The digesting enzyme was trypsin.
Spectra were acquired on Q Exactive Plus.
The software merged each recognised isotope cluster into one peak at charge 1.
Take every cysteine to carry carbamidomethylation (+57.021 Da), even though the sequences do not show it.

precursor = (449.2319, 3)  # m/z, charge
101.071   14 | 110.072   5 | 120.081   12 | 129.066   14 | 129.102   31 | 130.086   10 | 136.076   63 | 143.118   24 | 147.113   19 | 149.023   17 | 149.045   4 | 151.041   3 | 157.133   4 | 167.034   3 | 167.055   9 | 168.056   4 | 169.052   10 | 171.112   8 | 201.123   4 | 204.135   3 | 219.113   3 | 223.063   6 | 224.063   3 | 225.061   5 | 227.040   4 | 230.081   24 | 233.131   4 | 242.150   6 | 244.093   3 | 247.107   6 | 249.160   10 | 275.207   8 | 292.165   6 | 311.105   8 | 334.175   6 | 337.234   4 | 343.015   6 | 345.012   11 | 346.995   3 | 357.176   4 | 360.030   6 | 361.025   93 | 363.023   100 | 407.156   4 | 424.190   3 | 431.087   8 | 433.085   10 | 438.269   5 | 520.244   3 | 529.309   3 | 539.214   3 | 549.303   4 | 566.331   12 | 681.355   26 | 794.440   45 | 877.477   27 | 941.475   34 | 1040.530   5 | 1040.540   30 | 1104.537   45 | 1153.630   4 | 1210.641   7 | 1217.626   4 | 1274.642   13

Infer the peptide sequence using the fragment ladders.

The neutral mass is 1344.674 Da for the 3+ precursor at m/z 449.2319.

y-ion series, C-terminus onward, starting at 19.018 (water plus a proton):
y1 147.113: +128.095 = K
y2 275.207: +128.094 = K
y3 438.269: +163.062 = Y
y4 566.331: +128.062 = Q
y5 681.355: +115.024 = D
y6 794.440: +113.085 = L/I
y7 941.475: +147.035 = M(+15.99)
y8 1104.537: +163.062 = Y
y9 1217.626: +113.089 = L/I
y10 1274.642: +57.016 = G
Last y ion to MH+: 71.04 = A

b ladder (N-terminus first), start = proton (1.007):
b? 129.066: +128.059 = possibly Q, or A + G
b? 242.150: +113.084 = L/I

The peptide in the match is AGLYM[Oxidation]IDQYKK, at 1344.675 Da by calculation. Note that the steps do not separate L from I.

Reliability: 0.99
What each peak is:
ion	m/z
a2	101.071
b2	129.066
y1-18	129.102
y1-17	130.086
imm. Y	136.076
y1	147.113
b3	242.150
y2	275.207
internal GLY	334.175
internal IDQ	357.176
internal DQY	407.156
internal LYM[Oxidation]	424.190
y3	438.269
internal IDQY	520.244
internal YM[Oxidation]ID	539.214
y4-17	549.303
y4	566.331
y5	681.355
y6	794.440
y7-64	877.477
y7	941.475
y8-64	1040.540
y8	1104.537
y9-64	1153.630
y10-64	1210.641
y9	1217.626
y10	1274.642